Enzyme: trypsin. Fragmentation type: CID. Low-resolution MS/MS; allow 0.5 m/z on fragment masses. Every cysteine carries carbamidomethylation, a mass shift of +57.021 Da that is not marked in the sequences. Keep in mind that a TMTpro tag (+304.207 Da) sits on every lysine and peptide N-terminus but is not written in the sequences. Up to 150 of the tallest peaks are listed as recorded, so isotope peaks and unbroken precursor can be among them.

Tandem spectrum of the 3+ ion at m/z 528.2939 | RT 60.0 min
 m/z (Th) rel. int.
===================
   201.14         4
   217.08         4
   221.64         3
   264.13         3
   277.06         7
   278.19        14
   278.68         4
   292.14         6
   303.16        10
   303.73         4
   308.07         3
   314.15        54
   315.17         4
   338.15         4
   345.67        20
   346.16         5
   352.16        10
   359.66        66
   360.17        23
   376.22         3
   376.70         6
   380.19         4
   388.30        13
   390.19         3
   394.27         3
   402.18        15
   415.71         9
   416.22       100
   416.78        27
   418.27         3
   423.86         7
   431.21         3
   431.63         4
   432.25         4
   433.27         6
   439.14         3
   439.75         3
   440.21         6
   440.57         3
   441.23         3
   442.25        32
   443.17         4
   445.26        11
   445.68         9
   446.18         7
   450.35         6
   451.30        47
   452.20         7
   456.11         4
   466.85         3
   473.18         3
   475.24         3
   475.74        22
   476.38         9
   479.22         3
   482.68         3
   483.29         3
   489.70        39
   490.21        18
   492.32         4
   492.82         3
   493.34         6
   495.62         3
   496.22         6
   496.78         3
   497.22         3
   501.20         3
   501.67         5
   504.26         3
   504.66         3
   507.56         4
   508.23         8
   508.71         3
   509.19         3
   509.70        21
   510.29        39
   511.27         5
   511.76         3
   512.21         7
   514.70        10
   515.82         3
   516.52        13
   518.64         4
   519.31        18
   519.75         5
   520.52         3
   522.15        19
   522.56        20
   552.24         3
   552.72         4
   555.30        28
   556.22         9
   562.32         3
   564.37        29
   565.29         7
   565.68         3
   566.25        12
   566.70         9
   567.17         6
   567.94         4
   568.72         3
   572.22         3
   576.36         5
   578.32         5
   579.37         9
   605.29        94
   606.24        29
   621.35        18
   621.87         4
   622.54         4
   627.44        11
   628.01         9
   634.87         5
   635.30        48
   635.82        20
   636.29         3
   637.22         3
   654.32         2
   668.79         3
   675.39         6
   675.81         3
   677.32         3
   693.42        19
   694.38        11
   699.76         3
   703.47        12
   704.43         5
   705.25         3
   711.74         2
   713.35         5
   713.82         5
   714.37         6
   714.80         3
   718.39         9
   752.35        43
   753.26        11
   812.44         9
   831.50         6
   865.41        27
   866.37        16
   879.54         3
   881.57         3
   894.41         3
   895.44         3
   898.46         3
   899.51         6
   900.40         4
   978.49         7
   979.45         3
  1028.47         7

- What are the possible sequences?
  HLYLFPGHPPT (prob. 99%)

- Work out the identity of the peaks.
  y(2) at 217.08 | b(2)(2+) at 278.19 | y(6)(2+) at 303.16 | y(3) at 314.15 | b(3)(2+) at 359.66 | b(4)(2+) at 416.22 | b(1) at 442.25 | b(1) iso1 at 443.17 | y(4) at 451.30 | y(4) iso1 at 452.20 | b(5)(2+) at 489.70 | y(5) at 508.23 | y(9)(2+) at 514.70 | parent-H2O(3+) at 522.56 | b(2) at 555.30 | b(2) iso1 at 556.22 | b(7)(2+) at 566.70 | y(6) at 605.29 | y(6) iso1 at 606.24 | b(8)(2+) at 635.30 | b(3) at 718.39 | y(7) at 752.35 | y(7) iso1 at 753.26 | b(4) at 831.50 | y(8) at 865.41 | y(8) iso1 at 866.37 | b(5) at 978.49 | b(5) iso1 at 979.45 | y(9) at 1028.47